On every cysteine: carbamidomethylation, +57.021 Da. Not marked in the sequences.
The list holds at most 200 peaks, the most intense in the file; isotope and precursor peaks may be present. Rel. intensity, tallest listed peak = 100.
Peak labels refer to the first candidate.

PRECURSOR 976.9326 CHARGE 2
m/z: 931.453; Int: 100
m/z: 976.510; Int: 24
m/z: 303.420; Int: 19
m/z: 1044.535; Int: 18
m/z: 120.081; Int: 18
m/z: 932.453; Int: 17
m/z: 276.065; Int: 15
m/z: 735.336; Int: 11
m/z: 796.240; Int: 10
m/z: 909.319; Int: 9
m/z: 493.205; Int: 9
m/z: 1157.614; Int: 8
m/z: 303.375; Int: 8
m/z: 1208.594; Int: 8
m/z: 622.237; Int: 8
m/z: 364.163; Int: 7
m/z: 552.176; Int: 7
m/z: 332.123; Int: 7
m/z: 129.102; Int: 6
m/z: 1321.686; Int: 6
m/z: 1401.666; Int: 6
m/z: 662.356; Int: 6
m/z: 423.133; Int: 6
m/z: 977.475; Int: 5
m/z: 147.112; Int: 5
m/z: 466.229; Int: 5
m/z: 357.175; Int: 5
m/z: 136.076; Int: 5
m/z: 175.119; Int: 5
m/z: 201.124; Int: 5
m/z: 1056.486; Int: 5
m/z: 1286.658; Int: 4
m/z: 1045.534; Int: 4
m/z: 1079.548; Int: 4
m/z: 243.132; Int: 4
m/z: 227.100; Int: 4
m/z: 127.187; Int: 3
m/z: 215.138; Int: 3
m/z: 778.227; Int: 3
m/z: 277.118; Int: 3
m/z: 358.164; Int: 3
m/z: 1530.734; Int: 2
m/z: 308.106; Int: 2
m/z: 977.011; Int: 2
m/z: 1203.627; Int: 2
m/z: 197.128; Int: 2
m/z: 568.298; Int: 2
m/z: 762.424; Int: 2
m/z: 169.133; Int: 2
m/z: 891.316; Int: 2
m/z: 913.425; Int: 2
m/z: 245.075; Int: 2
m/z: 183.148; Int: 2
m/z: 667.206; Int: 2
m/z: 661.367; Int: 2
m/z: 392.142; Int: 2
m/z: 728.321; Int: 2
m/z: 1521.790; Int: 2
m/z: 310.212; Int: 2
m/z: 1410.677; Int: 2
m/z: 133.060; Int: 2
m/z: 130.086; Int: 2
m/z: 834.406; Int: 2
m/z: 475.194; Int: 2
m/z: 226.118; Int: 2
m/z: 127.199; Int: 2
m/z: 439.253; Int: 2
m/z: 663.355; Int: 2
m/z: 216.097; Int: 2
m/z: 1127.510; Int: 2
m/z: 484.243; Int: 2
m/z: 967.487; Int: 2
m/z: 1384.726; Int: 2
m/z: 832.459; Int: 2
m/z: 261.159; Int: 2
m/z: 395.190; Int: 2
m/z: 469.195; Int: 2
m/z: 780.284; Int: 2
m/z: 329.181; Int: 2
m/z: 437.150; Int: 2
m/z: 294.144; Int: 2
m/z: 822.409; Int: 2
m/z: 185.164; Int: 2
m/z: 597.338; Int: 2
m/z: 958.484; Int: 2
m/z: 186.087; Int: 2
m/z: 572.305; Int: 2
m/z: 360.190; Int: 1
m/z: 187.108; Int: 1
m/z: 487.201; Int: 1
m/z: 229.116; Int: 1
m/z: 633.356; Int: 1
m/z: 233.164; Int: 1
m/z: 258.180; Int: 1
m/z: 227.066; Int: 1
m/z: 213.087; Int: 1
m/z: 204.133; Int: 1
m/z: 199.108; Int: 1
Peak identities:
- 147.112: y1+
- 204.133: y2+
- 364.163: y3+
- 493.205: y4+
- 622.237: y5+
- 735.336: y6+
- 834.406: y7+
- 931.453: y8+
- 466.229: y8++
- 1044.535: y9+
- 1157.614: y10+
- 1286.658: y11+
- 1401.666: y12+
- 1530.734: y13+
- 276.065: b2+
- 423.133: b3+
- 552.176: b4+
- 667.206: b5+
- 796.240: b6+
- 909.319: b7+
- 129.102: y1-H2O+
- 130.086: y1-NH3+
- 187.108: y2-NH3+
- 475.194: y4-H2O+
- 913.425: y8-H2O+
- 778.227: b6-H2O+
- 891.316: b7-H2O+
- 169.133: internal PV-CO
- 197.128: internal PV
- 215.138: internal EL-CO
- 227.066: internal ED-H2O
- 243.132: internal EL
- 245.075: internal ED
- 277.118: internal FE
- 308.106: internal CF
- 310.212: internal IPV
- 392.142: internal FED
- 437.150: internal CFE
- 439.253: internal PVLE
- 487.201: internal EDEL
- 568.298: internal PVLEE
- 728.321: internal PVLEEC
- 120.081: imm. F
- 932.453: y8+ M+1
- 1045.534: y9+ M+1
Proposed peptide: DCFEDELIPVLEECGK
Confidence in the match: 0.99
Modified residues: only the fixed ones; Chemical formula: C83H129N19O31S2; Calculated mass: 1951.8543 Da; Explained intensity: 64%; Bond coverage: 14 of 15; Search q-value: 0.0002; Protein: Heterogeneous nuclear ribonucleoprotein Q (Syncrip, A0A2B4T1E5); Organism: Stylophora pistillata; Measured neutral mass: 1951.851 Da

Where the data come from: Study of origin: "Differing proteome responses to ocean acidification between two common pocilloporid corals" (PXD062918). Sample: Stylophora pistillata. The enzyme used for digestion was trypsin. Fragmentation | HCD.